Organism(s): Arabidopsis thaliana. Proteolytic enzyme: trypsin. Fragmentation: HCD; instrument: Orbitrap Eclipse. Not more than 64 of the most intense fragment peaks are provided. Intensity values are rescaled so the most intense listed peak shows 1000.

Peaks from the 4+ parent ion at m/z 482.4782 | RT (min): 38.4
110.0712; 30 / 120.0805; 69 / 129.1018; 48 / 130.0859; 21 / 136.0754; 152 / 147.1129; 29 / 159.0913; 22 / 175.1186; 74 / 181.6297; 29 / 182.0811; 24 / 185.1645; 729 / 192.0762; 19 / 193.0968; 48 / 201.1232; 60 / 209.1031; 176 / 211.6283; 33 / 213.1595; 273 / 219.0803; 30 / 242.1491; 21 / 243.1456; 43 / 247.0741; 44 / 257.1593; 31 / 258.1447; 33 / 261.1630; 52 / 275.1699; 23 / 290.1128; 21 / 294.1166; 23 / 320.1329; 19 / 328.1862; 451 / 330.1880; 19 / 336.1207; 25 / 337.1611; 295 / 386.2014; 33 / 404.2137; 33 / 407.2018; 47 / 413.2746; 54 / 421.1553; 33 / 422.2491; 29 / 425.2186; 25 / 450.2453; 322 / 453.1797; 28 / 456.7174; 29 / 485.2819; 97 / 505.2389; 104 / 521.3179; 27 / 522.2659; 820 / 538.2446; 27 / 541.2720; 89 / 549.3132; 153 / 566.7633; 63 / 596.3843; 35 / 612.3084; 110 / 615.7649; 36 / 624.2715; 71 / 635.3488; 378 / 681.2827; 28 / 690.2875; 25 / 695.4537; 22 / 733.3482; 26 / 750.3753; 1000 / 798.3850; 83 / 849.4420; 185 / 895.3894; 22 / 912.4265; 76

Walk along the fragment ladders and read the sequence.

Precursor at m/z 482.4782 and 4+, hence neutral mass 1925.884 Da.

y ions, from the C-terminus, starting at water plus a proton (19.018):
y1 147.1129: +128.0951 = K
y2 275.1699: +128.0570 = Q
y3 404.2137: +129.0438 = E
y4 541.2720: +137.0583 = H
y5 612.3084: +71.0364 = A
y6 798.3850: +186.0766 = W
y7 912.4265: +114.0415 = N
Between the last y ion and the whole peptide (MH+): 1014.46 = unidentified residues

The b-ion series, read from the N-terminus, with a start of 1.007 (one proton):
b2 209.1031: +208.0958 = a gap that could be A + H
b3 337.1611: +128.0580 = Q
b4 450.2453: +113.0842 = L/I
b5 549.3132: +99.0679 = V

The complement of y 912.4265 lies 466.16 from b 549.3132: unidentified residues

Sequence with mass gaps: [gap 208.0958]QLV[gap 466.16]NWAHEQK. Each L may be isoleucine.

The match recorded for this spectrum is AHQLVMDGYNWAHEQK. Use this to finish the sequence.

AH weighs 208.096, for the gap of 208.0958.
MDGY weighs 466.152, for the gap of 466.16.
Whole peptide: calculated 1925.884 Da, measured 1925.884.

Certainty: high
Matched peaks:
147.1129	y1
275.1699	y2
404.2137	y3
541.2720	y4
612.3084	y5
798.3850	y6
912.4265	y7
456.7174	y7(2+)
538.2446	y8(2+)
566.7633	y9(2+)
624.2715	y10(2+)
209.1031	b2
337.1611	b3
450.2453	b4
549.3132	b5
129.1018	y1-18
130.0859	y1-17
257.1593	y2-18
258.1447	y2-17
386.2014	y3-18
895.3894	y7-17
615.7649	y10-17(2+)
681.2827	y11-17(2+)
320.1329	b3-17
422.2491	a4
521.3179	a5
336.1207	DGY internal
110.0712	immonium H
136.0754	immonium Y
159.0913	immonium W
Further peaks fit a co-eluting peptide: IVDIPSYR, charge 2, m/z 481.77; its peaks: y1 175.1186, b2 213.1595, b3 328.1862, y4 522.2659, y5 635.3488, y6 750.3753, y7 849.4420